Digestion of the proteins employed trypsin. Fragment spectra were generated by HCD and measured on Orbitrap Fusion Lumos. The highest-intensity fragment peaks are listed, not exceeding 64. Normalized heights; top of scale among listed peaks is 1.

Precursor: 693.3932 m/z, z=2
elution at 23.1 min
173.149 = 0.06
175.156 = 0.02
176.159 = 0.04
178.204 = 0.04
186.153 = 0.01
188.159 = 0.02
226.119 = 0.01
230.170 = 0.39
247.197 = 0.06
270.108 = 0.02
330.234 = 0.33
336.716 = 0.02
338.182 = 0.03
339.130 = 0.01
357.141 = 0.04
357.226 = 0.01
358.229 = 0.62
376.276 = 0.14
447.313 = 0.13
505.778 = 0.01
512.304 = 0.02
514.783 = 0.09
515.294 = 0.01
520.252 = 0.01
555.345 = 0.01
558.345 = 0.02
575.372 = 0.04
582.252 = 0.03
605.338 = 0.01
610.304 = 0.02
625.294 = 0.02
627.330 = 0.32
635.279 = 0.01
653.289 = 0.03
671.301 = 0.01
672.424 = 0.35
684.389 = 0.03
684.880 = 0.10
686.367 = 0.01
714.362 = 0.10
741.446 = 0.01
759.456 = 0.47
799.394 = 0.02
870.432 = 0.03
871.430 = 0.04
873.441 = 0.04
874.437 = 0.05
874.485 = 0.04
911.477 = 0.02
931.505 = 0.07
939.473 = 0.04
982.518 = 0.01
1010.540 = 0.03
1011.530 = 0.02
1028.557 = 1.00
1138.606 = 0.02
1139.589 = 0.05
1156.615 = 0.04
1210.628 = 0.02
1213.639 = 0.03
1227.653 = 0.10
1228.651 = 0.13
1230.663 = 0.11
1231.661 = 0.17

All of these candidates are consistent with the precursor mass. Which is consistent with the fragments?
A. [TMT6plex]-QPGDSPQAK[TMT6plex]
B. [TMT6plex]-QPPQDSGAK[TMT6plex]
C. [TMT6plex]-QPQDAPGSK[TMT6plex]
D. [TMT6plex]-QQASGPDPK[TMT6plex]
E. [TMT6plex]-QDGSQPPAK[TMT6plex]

A - [TMT6plex]-QPGDSPQAK[TMT6plex]. Matched b and y ion counts: 15 for A, 7 for B, 5 for C, 4 for D and 6 for E.

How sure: 0.99
Identified fragments: y1 +K[TMT6plex] 376.276, y2 +A 447.313, y3 +Q 575.372, y4 +P 672.424, y4^2 336.716, y5 +S 759.456, y6 +D 874.485, y7 +G 931.505, y8 +P 1028.557, y8^2 514.783, b1 +[TMT6plex]-Q 358.229, b3 +PG 512.304, b4 +D 627.330, b5 +S 714.362, b7 +PQ 939.473, y3-17 558.345, y5-18 741.446, y8-18 1010.540, y8-17 1011.530, y8-18^2 505.778, b4-17 610.304, a1 330.234, a5 686.367, a7 911.477, p-18^2 684.389, p-17^2 684.880, int. PQ 226.119, int. PGD 270.108, int. PGDS 357.141, int. PGDSPQ 582.252, whole tag 230.170